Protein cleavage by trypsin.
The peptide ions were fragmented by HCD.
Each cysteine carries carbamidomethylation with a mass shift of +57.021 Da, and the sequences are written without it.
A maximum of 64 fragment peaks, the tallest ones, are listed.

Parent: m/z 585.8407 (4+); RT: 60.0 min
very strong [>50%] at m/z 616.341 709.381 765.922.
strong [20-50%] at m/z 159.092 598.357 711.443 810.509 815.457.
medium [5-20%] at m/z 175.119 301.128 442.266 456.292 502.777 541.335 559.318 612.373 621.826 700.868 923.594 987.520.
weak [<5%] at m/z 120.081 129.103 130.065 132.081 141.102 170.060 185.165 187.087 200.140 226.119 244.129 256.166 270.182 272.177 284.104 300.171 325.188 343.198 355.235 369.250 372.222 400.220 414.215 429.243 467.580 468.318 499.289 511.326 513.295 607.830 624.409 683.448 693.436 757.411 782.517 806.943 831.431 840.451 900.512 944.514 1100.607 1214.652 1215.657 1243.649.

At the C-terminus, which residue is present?
It is arginine (R).

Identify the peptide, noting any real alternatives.
DKVVVGIVLWNIFNRMPIAR
Chance of being right: 99%

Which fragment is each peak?
imm(F) (120.081), imm(W) (159.092), y1 (175.119), b2-H2O (226.119), b2 (244.129), int. VVG (256.166), int. VGI (270.182), int. LW-CO (272.177), int. LW (300.171), int. WN (301.128), b3-H2O (325.188), b3 (343.198), int. VVVG (355.235), int. VVGI (369.250), y6^2+ (372.222), int. LWN (414.215), y7^2+ (429.243), b4 (442.266), y4 (456.292), y8^2+ (502.777), b5 (541.335), y9^2+ (559.318), b6 (598.357), y10-NH3^2+ (607.830), y10^2+ (616.341), a7 (683.448), b7-H2O (693.436), y11-NH3^2+ (700.868), y11^2+ (709.381), b7 (711.443), y12-NH3^2+ (757.411), y12^2+ (765.922), a8 (782.517), y13-NH3^2+ (806.943), b8 (810.509), y13^2+ (815.457), y7-NH3 (840.451), y15^2+ (900.512), b9 (923.594), y8-NH3 (987.520), y9-NH3 (1100.607), y10-NH3 (1214.652), y10-NH3 isotope (1215.657)